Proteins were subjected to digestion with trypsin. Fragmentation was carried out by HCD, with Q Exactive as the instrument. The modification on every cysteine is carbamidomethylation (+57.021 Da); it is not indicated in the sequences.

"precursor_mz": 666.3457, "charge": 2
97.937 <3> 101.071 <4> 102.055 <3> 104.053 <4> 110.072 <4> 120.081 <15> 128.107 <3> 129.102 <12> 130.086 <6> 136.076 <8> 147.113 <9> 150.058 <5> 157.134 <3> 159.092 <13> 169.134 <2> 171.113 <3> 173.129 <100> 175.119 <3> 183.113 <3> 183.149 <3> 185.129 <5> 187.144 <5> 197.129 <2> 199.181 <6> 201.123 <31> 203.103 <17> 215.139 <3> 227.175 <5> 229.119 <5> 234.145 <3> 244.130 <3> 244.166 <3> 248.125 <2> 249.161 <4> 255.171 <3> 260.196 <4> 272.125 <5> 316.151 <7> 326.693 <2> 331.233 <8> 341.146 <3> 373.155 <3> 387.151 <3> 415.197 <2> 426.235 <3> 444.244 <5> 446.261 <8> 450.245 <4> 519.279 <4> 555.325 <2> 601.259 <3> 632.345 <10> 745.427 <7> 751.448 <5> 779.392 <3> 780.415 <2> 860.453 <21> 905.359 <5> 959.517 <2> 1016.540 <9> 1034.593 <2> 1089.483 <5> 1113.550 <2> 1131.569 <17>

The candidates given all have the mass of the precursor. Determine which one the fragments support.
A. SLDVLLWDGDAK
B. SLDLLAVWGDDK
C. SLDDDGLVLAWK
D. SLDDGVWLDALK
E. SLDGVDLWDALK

Answer: E, SLDGVDLWDALK.

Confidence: 99%
Peak labels: 129.102 -> y1-H2O, 130.086 -> y1-NH3, 147.113 -> y1, 157.134 -> internal AL-CO, 159.092 -> imm(W), 173.129 -> a2, 183.113 -> b2-H2O, 185.129 -> internal AL, 201.123 -> b2, 229.119 -> internal LD, 260.196 -> y2, 272.125 -> internal DGV, 316.151 -> b3, 331.233 -> y3, 387.151 -> internal DGVD, 415.197 -> internal DLW, 446.261 -> y4, 632.345 -> y5, 745.427 -> y6, 860.453 -> y7, 959.517 -> y8, 1016.540 -> y9, 1113.550 -> y10-H2O, 1131.569 -> y10